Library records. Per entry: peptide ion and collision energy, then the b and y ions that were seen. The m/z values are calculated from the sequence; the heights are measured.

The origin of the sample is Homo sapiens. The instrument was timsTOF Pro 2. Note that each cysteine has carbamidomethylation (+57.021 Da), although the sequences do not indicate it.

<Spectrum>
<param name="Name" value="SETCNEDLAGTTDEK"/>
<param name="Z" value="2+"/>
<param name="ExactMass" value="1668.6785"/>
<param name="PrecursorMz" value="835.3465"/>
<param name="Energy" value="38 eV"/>
<mass_to_charge>318.130 492.230 593.278 650.299 721.246 721.336 834.420 836.273 949.357 949.447 1020.394 1192.533</mass_to_charge>
<relInt>500 762 607 286 571 595 1000 500 393 988 845 631</relInt>
<ann>"b3" "y4" "y5" "y6" "b6" "y7" "y8" "b7" "b8" "y9" "b9" "y11"</ann>
</Spectrum>

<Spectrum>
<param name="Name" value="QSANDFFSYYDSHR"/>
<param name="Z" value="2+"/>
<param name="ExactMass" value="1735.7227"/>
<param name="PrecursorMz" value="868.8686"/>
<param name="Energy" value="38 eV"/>
<mass_to_charge>216.098 514.237 663.273 677.300 810.342 840.363 927.396 1074.464 1223.500 1450.602</mass_to_charge>
<relInt>831 442 610 624 1000 208 610 468 922 156</relInt>
<ann>"b2" "y4" "b6" "y5" "b7" "y6" "y7" "y8" "b10" "y11"</ann>
</Spectrum>

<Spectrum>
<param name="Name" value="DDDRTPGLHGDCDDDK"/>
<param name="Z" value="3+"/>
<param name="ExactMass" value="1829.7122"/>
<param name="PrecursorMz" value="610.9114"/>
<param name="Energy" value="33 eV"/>
<mass_to_charge>377.167 379.159 502.189 504.231 590.255 603.237 614.749 652.224 670.270 727.784 757.311 767.251 785.297 824.273 870.395 961.332 1007.454 1064.476</mass_to_charge>
<relInt>181 427 406 536 457 370 659 761 355 435 1000 507 826 609 667 384 72 167</relInt>
<ann>"y3" "b7(2+)" "b4" "b9(2+)" "b11(2+)" "b5" "y11(2+)" "y5" "b12(2+)" "b13(2+)" "b7" "y6" "b14(2+)" "y7" "b8" "y8" "b9" "b10"</ann>
</Spectrum>

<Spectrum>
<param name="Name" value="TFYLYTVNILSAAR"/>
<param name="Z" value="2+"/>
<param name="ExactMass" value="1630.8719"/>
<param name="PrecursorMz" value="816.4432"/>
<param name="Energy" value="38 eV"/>
<mass_to_charge>404.225 412.187 525.271 744.436 789.382 843.505 944.552 1002.493 1107.616 1115.577 1220.700 1383.763</mass_to_charge>
<relInt>548 750 789 1000 414 365 490 519 269 192 106 394</relInt>
<ann>"y4" "b3" "b4" "y7" "b6" "y8" "y9" "b8" "y10" "b9" "y11" "y12"</ann>
</Spectrum>

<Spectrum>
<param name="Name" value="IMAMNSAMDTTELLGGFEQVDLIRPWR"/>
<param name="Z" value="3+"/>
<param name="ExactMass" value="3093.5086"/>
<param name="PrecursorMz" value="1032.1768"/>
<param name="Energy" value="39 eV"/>
<mass_to_charge>245.132 316.169 458.251 561.252 648.284 719.321 786.918 964.523 1065.571 1123.084 1188.604 1224.123 1267.639 1390.181 1425.699</mass_to_charge>
<relInt>568 557 534 591 523 102 1000 602 739 580 739 875 920 818 477</relInt>
<ann>"b2" "b3" "y3" "b5" "b6" "b7" "y13(2+)" "y16(2+)" "y18(2+)" "y19(2+)" "y20(2+)" "y21(2+)" "y22(2+)" "y24(2+)" "y25(2+)"</ann>
</Spectrum>

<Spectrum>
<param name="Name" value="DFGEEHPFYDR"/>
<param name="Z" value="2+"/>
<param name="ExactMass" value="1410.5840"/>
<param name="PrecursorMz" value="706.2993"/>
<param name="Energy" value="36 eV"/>
<mass_to_charge>263.103 290.146 320.124 449.167 453.209 578.209 600.278 697.330 715.268 834.389 963.432 1092.474 1149.496 1237.480</mass_to_charge>
<relInt>220 349 376 280 376 101 234 1000 661 550 229 170 220 280</relInt>
<ann>"b2" "y2" "b3" "b4" "y3" "b5" "y4" "y5" "b6" "y6" "y7" "y8" "y9" "b10"</ann>
</Spectrum>

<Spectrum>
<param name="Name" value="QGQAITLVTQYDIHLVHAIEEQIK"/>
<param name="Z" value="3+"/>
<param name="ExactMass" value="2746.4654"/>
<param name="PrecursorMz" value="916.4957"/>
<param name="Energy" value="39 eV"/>
<mass_to_charge>260.197 314.146 385.183 484.264 498.267 517.298 533.798 599.315 646.341 658.870 712.399 715.412 811.467 830.462 854.457 918.486 959.513 967.521 969.010 1018.544 1040.573 1066.589 1075.086 1125.610 1180.616 1182.152 1217.671 1281.700 1310.211 1429.816</mass_to_charge>
<relInt>381 75 394 250 450 519 456 169 250 462 275 413 363 369 606 319 231 125 462 531 306 262 569 1000 238 156 350 275 344 719</relInt>
<ann>"y2" "b3" "b4" "y8(2+)" "b5" "y4" "y9(2+)" "b6" "y5" "y11(2+)" "b7" "y12(2+)" "b8" "y7" "y14(2+)" "y15(2+)" "b17(2+)" "y8" "y16(2+)" "y17(2+)" "b10" "y9" "y18(2+)" "y19(2+)" "b21(2+)" "y20(2+)" "y21(2+)" "y22(2+)" "y23(2+)" "y12"</ann>
</Spectrum>

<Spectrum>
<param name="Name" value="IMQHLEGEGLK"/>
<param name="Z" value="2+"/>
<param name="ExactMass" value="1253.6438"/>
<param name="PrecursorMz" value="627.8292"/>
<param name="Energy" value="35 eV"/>
<mass_to_charge>503.282 632.325 745.409 882.468 938.440 995.461 1010.527</mass_to_charge>
<relInt>161 1000 911 661 786 571 589</relInt>
<ann>"y5" "y6" "y7" "y8" "b8" "b9" "y9"</ann>
</Spectrum>

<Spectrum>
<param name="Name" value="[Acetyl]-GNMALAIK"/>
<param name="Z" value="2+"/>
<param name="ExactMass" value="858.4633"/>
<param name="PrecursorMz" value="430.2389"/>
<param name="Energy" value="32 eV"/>
<mass_to_charge>260.197 416.160 444.318 529.244 600.281 646.396 713.365</mass_to_charge>
<relInt>126 1000 115 25 263 115 12</relInt>
<ann>"y2" "b4" "y4" "b5" "b6" "y6" "b7"</ann>
</Spectrum>

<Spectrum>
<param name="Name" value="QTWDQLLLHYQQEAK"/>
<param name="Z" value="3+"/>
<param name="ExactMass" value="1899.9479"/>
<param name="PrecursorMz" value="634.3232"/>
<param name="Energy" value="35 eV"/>
<mass_to_charge>452.220 508.762 568.298 603.310 621.846 743.388 766.373 903.432 1016.516 1129.600</mass_to_charge>
<relInt>465 646 899 465 1000 707 273 111 515 444</relInt>
<ann>"y7(2+)" "y8(2+)" "b9(2+)" "y5" "y10(2+)" "y12(2+)" "y6" "y7" "y8" "y9"</ann>
</Spectrum>